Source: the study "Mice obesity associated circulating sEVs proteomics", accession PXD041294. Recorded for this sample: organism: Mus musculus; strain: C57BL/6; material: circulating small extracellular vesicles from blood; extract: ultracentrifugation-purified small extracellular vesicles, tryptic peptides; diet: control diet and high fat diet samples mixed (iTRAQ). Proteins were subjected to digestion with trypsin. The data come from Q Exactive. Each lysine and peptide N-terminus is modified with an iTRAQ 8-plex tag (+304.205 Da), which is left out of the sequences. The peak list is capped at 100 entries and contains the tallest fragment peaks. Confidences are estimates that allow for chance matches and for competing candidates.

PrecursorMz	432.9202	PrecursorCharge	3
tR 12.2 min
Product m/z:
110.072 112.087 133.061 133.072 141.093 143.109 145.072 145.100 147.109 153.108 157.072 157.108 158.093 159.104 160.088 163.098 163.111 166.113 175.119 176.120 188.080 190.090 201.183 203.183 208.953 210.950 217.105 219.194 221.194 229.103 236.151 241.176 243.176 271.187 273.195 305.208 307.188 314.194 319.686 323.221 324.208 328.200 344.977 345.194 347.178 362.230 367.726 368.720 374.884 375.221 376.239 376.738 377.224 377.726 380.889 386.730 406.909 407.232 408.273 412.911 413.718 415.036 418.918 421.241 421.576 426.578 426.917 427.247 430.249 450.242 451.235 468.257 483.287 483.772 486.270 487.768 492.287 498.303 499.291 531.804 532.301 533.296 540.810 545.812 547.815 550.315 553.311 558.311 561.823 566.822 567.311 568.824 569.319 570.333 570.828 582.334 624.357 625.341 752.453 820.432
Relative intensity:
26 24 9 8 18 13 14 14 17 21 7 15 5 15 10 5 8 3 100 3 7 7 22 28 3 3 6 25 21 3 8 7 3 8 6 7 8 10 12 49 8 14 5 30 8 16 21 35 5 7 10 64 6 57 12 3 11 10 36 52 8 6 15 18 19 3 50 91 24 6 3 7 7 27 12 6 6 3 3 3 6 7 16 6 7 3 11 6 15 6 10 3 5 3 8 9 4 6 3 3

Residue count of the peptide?
Residues: 8.

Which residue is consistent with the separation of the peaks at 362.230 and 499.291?
Gap of 137.061 observed, consistent with residue mass 137.059 for histidine (H).

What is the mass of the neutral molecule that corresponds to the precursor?
1295.739 Da, i.e. (m/z − 1.00728) × 3.

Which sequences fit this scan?
GHRPVDRR
Confidence: 0.95

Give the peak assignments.
mz,ion
175.119,y(1)
427.247,parent-NH3³⁺
426.917,parent-H2O³⁺
483.772,b(6)²⁺
110.072,Imm-H
112.087,Imm-R-NH3
367.726,b(4)-H2O²⁺
362.230,b(1)
561.823,b(7)²⁺
157.108,y(1)-H2O
328.200,b(3)²⁺
319.686,b(3)-NH3²⁺
553.311,b(7)-NH3²⁺
314.194,y(2)-NH3
468.257,RPVD internal
625.341,y(5)-NH3
158.093,y(1)-NH3
624.357,y(5)-H2O
166.113,y(2)²⁺
752.453,b(4)
499.291,b(2)
176.120,y(1) isotope

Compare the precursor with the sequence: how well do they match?
The calculated m/z is 432.9232, so the error is -6.9 ppm.